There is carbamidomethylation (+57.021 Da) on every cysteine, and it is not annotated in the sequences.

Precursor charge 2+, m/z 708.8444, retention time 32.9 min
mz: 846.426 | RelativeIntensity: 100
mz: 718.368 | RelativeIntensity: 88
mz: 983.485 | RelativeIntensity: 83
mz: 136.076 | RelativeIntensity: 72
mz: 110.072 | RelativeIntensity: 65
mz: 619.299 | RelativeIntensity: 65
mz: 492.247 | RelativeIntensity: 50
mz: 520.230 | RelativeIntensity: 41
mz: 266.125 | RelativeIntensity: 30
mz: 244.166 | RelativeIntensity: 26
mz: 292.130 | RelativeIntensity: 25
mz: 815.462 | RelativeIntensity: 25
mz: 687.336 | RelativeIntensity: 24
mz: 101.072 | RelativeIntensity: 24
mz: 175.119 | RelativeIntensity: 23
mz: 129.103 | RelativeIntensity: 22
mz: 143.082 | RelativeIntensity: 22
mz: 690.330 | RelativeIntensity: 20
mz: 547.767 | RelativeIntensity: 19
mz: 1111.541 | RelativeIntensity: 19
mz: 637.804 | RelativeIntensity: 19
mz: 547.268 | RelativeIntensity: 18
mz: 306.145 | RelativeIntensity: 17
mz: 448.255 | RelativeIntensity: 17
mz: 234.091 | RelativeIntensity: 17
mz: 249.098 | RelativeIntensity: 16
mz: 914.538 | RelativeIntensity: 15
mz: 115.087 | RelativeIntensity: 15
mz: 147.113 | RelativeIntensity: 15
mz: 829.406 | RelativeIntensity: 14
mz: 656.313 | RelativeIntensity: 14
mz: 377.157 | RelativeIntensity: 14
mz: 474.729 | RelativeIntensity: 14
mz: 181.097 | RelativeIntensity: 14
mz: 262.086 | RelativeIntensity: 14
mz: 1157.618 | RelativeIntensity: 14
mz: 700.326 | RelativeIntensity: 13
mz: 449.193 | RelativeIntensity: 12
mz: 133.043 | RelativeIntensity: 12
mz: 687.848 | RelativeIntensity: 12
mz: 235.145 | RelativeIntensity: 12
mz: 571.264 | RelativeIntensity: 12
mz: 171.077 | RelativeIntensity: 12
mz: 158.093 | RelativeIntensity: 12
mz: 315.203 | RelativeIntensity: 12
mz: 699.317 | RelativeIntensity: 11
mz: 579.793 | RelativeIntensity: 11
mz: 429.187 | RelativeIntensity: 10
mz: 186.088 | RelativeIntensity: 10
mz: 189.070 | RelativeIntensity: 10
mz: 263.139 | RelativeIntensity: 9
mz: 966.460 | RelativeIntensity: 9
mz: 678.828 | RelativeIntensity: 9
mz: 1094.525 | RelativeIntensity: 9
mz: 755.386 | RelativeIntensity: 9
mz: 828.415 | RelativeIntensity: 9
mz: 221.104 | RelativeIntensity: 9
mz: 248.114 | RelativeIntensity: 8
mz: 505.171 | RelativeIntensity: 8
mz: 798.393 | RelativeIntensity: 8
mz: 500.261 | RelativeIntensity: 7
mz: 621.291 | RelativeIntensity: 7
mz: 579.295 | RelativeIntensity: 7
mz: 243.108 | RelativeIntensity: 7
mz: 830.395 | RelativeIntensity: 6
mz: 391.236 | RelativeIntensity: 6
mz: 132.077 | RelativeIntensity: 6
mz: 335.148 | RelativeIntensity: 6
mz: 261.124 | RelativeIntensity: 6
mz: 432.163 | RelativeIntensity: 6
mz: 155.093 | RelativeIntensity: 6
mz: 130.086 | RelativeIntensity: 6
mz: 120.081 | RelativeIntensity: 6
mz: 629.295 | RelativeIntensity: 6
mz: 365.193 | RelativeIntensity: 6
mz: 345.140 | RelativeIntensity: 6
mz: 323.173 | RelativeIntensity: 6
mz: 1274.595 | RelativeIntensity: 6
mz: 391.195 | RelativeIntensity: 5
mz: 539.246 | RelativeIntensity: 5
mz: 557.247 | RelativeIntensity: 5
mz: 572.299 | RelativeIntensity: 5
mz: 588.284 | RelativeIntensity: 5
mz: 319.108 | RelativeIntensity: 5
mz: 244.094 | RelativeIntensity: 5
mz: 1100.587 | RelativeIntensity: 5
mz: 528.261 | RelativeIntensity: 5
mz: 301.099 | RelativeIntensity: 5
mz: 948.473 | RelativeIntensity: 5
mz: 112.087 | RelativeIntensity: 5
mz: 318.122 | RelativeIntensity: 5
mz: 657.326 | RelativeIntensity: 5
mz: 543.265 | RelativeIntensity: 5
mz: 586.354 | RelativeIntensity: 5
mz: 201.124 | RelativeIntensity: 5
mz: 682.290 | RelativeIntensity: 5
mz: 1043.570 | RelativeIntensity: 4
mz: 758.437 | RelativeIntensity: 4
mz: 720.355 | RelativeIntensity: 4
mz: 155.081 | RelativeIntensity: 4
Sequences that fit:
#1 [Carbamyl]-VYQHQVVANCR, probability 99%
PTMs: carbamylation on the N-terminus
Molecular formula: C59H93N21O18S
Mass error: +1.0 ppm
Explained intensity: 62%
Bond coverage: 10 of 10
Protein match: Serine hydroxymethyltransferase, cytosolic (SHMT1, P34896)
Fragment assignments:
ion	m/z
imm(Q)	101.072
imm(H)	110.072
imm(R-NH3)	112.087
a1	115.087
imm(C(cam))	133.043
imm(Y)	136.076
b1	143.082
y1-NH3	158.093
y1	175.119
int(AN)	186.088
int(QH)	266.125
int(YQ)	292.130
b2	306.145
y2-NH3	318.122
y2	335.148
int(HQV)	365.193
int(YQH)	429.187
y3-NH3	432.163
y3	449.193
y8(2+)	492.247
y4	520.230
a4	543.265
y9-NH3(2+)	547.767
int(YQHQ)	557.247
b4	571.264
y5	619.299
y10-NH3(2+)	629.295
y10(2+)	637.804
b5-NH3	682.290
b5	699.317
precursor-NH3(2+)	700.326
y6	718.368
b6	798.393
y7-NH3	829.406
y7	846.426
y8-NH3	966.460
y8	983.485
y9-NH3	1094.525
y9	1111.541

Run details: The biological material was derived from Homo sapiens. Sample details: material: liver tissue; method: LC-MS/MS, Q Exactive HF. Protease used: trypsin. Fragmentation | HCD.